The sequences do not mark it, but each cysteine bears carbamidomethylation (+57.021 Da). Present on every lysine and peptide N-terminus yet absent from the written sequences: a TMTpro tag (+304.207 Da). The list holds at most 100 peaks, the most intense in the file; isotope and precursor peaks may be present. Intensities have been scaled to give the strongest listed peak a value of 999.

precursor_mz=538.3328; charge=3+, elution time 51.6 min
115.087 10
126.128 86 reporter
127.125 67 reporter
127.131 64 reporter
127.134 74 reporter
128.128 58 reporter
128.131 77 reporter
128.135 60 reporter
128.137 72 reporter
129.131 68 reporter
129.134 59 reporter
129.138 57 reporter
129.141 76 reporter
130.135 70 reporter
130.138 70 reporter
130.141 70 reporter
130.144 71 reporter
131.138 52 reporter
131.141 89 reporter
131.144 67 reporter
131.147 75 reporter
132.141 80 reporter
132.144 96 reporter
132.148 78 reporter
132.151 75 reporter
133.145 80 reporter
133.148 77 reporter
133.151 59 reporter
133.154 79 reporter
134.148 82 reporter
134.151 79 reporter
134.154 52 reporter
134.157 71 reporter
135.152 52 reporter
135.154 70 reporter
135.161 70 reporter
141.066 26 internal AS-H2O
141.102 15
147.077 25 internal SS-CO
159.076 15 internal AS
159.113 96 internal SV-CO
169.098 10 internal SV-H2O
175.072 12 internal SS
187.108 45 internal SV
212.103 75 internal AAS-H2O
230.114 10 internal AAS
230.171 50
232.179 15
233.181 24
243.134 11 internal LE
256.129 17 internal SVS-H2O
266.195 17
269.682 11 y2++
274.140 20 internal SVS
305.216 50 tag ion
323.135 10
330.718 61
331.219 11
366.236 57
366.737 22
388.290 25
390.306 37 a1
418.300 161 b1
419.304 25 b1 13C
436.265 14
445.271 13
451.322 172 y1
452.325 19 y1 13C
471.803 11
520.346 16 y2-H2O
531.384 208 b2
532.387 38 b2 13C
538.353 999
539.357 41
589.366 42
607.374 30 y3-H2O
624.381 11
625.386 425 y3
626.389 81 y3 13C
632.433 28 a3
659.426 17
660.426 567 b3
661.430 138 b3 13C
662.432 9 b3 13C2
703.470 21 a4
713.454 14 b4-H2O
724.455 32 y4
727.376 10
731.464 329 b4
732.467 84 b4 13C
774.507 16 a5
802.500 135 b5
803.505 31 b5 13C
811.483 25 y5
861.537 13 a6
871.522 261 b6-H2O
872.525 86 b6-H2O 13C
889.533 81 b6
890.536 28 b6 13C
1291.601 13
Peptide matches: {"LLEAASVSSK": "99%"}
PTMs: only the fixed ones | Elemental formula: C59[13C]14H127N13[15N]4O22 | Matched intensity: 80% | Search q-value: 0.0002 | Measured neutral mass: 1611.977 Da | Order not shown by the fragments: none

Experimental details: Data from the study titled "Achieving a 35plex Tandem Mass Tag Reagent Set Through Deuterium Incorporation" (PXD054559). The origin of the sample is Homo sapiens. Sample conditions: material: cells. The proteins had been digested by trypsin. Fragmented using HCD.